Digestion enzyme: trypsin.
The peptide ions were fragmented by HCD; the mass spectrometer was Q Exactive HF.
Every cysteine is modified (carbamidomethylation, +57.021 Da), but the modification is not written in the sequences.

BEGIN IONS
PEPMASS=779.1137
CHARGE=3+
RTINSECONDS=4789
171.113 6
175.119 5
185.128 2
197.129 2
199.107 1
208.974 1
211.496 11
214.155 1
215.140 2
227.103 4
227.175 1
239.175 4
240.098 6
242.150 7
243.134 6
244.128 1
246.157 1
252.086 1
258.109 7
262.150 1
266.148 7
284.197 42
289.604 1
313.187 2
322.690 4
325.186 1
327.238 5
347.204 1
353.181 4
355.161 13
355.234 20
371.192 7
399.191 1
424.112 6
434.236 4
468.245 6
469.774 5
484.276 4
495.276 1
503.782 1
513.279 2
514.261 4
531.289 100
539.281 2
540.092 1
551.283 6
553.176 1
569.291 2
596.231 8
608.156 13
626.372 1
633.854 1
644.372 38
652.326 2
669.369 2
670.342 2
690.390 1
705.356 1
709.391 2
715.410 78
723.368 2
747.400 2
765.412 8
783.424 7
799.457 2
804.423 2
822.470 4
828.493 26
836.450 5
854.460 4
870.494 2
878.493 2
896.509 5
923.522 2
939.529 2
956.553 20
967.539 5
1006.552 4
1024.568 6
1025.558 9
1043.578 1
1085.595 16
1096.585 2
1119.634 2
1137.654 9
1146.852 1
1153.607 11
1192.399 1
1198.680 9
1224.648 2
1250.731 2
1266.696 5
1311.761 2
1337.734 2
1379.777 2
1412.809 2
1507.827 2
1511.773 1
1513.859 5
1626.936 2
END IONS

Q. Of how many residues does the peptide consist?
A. The peptide is 22 residues long.

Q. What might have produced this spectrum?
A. GLIAPEQLTTLLEQLALPSTAR - 0.99

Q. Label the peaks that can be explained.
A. y1+ = 175.119, y2+ = 246.157, y3+ = 347.204, y4+ = 434.236, y5+ = 531.289, y5++ = 266.148, y6+ = 644.372, y6++ = 322.690, y7+ = 715.410, y8+ = 828.493, y9+ = 956.553, y10+ = 1085.595, y11+ = 1198.680, y12+ = 1311.761, y13+ = 1412.809, y14+ = 1513.859, y15+ = 1626.936, b2+ = 171.113, b3+ = 284.197, b4+ = 355.234, b7+ = 709.391, b8+ = 822.470, b9+ = 923.522, b10+ = 1024.568, b11+ = 1137.654, b12+ = 1250.731, b13+ = 1379.777, b14+ = 1507.827, y5-H2O+ = 513.279, y5-NH3+ = 514.261, y9-NH3+ = 939.529, y9-H2O++ = 469.774, b10-H2O+ = 1006.552, b11-H2O+ = 1119.634, a4+ = 327.238, internal-IA = 185.128, internal-LT-H2O = 197.129, internal-PE-CO = 199.107, internal-QL-CO = 214.155, internal-LT = 215.140, internal-PE = 227.103, internal-LI = 227.175, internal-EQ-H2O = 240.098, internal-QL = 242.150, internal-LE = 243.134, internal-EQ = 258.109, internal-QLA = 313.187, internal-EQL-H2O = 353.181, internal-PEQ = 355.161, internal-EQL = 371.192, internal-PEQL = 468.245, internal-LLEQ = 484.276, internal-PEQLT = 569.291, internal-PEQLTT = 670.342